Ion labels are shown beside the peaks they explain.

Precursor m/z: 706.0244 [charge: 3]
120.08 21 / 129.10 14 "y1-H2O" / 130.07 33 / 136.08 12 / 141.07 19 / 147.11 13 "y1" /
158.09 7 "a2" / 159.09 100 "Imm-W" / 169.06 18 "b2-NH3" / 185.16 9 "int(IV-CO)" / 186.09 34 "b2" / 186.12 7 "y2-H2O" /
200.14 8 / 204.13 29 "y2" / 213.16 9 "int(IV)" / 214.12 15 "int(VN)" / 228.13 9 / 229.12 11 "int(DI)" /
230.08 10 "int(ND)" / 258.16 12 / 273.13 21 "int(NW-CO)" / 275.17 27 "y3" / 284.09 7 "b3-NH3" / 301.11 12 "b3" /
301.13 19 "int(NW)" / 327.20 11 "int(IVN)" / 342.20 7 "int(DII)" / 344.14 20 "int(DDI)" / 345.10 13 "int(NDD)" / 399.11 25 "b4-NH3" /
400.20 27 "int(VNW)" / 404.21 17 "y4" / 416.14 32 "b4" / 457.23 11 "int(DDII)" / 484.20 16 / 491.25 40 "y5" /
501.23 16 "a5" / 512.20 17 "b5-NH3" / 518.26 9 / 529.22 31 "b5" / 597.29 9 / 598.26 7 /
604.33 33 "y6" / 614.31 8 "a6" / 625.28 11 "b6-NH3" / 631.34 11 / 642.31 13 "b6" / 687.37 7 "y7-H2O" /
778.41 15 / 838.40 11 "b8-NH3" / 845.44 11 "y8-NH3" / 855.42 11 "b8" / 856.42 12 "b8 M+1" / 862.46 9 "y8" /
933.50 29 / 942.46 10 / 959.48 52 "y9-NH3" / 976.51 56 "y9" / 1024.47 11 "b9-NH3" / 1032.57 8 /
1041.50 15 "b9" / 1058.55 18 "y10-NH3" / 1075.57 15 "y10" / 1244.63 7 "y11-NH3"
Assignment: ANDDIIVNWVNR[Deamidated]TLSEAGK, 0.99
Modifications: citrullination on R12
Elemental formula: C91H146N26O32
Calculated monoisotopic mass: 2115.0596 Da
Share of listed intensity explained: 80%
Backbone bonds with an ion: 15 of 18
From protein: Plastin-3 (PLS3, P13797)
Residues whose order the peaks leave open: A1-N2, V7-N8, R12-T13

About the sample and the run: Sample origin: Homo sapiens. Experimental condition: material: saliva; clinical group: healthy; fraction: 6. The digestion used trypsin. Fragmented by HCD.